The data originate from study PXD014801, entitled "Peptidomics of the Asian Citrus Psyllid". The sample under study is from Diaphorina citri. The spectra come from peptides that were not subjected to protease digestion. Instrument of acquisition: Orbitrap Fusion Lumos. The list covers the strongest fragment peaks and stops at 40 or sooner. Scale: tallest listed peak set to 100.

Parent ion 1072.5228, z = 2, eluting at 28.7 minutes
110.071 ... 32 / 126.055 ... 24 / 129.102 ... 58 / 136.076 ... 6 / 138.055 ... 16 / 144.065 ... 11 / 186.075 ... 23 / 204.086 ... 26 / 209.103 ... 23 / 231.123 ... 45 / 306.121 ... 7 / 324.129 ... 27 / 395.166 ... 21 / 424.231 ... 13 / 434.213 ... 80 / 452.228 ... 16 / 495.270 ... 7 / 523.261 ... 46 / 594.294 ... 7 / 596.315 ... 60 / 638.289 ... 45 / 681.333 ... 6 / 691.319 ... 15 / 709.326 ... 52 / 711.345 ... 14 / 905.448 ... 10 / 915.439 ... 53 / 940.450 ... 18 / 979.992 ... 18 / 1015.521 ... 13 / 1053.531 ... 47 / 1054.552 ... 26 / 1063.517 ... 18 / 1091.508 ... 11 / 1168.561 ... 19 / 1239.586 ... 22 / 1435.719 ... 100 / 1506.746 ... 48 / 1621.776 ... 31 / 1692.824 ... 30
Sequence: DAKHADAPVADLQTDATSRY-[-0.9840] 99%
Mods: amidation on the C-terminus
Monoisotopic mass: 2143.0294 Da
Precursor error: +0.8 ppm
Intensity explained: 77%
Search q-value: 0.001
Protein match: Keratin-associated protein 19-2-like isoform X1 (LOC103514844, A0A1S4EIP7)
Location: 31-50
Species: Diaphorina citri
Observed mass: 2143.031 Da
Order not shown by the fragments: D1-K3, P8-V9, Q13-T14, A16-T17, S18-Y20
Peak assignments:
110.071 ... 32 imm. H / 126.055 ... 24 unassigned / 129.102 ... 58 unassigned / 136.076 ... 6 imm. Y / 138.055 ... 16 unassigned / 144.065 ... 11 unassigned / 186.075 ... 23 unassigned / 204.086 ... 26 unassigned / 209.103 ... 23 int(HA) / 231.123 ... 45 unassigned / 306.121 ... 7 unassigned / 324.129 ... 27 int(HAD) / 395.166 ... 21 int(HADA) / 424.231 ... 13 y3 / 434.213 ... 80 b4-H2O / 452.228 ... 16 b4 / 495.270 ... 7 a5 / 523.261 ... 46 b5 / 594.294 ... 7 b12-NH3²⁺ / 596.315 ... 60 y5 / 638.289 ... 45 b6 / 681.333 ... 6 a7 / 691.319 ... 15 b7-H2O / 709.326 ... 52 b7 / 711.345 ... 14 y6 / 905.448 ... 10 b9 / 915.439 ... 53 y17²⁺ / 940.450 ... 18 y8 / 979.992 ... 18 unassigned / 1015.521 ... 13 unassigned / 1053.531 ... 47 y9 / 1054.552 ... 26 unassigned / 1063.517 ... 18 p-H2O²⁺ / 1091.508 ... 11 b11 / 1168.561 ... 19 y10 / 1239.586 ... 22 y11 / 1435.719 ... 100 y13 / 1506.746 ... 48 y14 / 1621.776 ... 31 y15 / 1692.824 ... 30 y16